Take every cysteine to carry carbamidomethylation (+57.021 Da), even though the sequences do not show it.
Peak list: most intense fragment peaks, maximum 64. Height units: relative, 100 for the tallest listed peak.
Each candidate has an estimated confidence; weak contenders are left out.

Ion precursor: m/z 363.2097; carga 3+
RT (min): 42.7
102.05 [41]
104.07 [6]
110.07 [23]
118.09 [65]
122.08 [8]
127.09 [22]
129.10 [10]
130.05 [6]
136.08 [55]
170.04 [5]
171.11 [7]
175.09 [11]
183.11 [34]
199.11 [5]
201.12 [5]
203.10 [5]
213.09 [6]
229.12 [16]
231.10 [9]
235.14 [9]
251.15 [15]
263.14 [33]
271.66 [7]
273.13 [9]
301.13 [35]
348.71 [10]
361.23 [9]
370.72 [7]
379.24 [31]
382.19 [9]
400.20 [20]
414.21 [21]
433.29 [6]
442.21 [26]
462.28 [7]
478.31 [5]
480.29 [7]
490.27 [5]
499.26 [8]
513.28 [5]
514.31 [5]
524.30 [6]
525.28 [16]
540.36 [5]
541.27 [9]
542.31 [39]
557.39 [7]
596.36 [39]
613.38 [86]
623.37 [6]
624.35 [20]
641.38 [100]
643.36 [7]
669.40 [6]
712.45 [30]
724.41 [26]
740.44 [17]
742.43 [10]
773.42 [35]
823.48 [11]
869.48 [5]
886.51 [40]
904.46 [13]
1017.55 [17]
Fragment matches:
641.38 → b5
613.38 → a5
118.09 → y1
136.08 → imm Y
102.05 → imm E
542.31 → b4
379.24 → b3
712.45 → a6
110.07 → imm H
414.21 → internal LHY
400.20 → internal HYV
624.35 → b5-NH3
740.44 → b6
525.28 → b4-NH3
229.12 → y2-H2O
823.48 → b7-H2O
361.23 → b3-H2O
499.26 → internal HYVV
271.66 → b4++
370.72 → b6++
623.37 → b5-H2O
524.30 → b4-H2O
513.28 → internal LHYV
514.31 → a4
Suggested sequence: KLHYVVTEV, 0.99
Molecular formula: C51H82N12O14
From protein: Transformation/transcription domain-associated protein (TRRAP, Q9Y4A5)
Position in protein: 911-919

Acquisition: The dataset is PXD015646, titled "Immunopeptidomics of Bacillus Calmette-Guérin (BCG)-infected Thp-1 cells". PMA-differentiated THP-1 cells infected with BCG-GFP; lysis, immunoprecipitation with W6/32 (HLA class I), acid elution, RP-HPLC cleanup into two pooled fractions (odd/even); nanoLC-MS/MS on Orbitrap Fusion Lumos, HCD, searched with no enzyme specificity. Prep note: protease digestion skipped. The spectra were recorded on Orbitrap Fusion Lumos.